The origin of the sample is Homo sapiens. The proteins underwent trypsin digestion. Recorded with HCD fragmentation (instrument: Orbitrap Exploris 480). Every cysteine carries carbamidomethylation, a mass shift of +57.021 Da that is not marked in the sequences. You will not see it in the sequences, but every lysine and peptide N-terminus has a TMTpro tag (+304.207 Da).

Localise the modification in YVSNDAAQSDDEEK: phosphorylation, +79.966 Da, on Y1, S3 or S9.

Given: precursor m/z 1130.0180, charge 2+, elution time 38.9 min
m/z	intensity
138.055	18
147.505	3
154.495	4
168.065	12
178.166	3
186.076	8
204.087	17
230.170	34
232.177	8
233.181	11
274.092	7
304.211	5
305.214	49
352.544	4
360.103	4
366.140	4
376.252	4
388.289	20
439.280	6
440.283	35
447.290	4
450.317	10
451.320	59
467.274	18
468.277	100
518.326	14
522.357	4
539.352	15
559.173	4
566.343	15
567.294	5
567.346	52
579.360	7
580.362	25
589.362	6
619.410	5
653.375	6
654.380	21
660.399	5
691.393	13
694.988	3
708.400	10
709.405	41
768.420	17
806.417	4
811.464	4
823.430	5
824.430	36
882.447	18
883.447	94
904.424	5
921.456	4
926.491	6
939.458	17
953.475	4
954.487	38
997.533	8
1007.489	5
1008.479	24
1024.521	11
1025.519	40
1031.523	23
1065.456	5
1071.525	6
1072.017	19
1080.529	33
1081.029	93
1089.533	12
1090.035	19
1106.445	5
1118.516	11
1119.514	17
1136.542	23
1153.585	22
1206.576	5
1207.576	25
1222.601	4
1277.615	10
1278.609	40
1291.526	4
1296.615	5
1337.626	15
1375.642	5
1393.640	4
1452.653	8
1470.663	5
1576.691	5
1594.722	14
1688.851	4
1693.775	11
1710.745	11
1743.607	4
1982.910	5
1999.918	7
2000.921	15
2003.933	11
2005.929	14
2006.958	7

The site is S9, and the peptide is written YVSNDAAQS[Phospho]DDEEK. Judged by b5+ at 883.447, b6+ at 954.487 and b7+ at 1025.519, the fit is to S9 and not to S3. Ion(s) b1+ at 468.277, b2+ at 567.346 and b5+ at 883.447: match for S9, no match for Y1.

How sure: secure
Fragment assignments:
m/z 305.214: intact tag
m/z 360.103: DDE internal
m/z 440.283: a1+
m/z 451.320: y1+
m/z 468.277: b1+
m/z 539.352: a2+
m/z 567.346: b2+
m/z 580.362: y2+
m/z 654.380: b3+
m/z 691.393: y3-H2O+
m/z 709.405: y3+
m/z 768.420: b4+
m/z 806.417: y4-H2O+
m/z 824.430: y4+
m/z 883.447: b5+
m/z 921.456: y5-H2O+
m/z 926.491: a6+
m/z 939.458: y5+
m/z 954.487: b6+
m/z 997.533: a7+
m/z 1025.519: b7+
m/z 1081.029: precursor-H3PO4++
m/z 1153.585: b8+
m/z 1207.576: y8-H3PO4+
m/z 1222.601: b9-H3PO4+
m/z 1278.609: y9-H3PO4+
m/z 1337.626: b10-H3PO4+
m/z 1393.640: y10-H3PO4+
m/z 1452.653: b11-H3PO4+
m/z 1594.722: y12-H3PO4+
m/z 1693.775: y13-H3PO4+
m/z 1710.745: b13-H3PO4+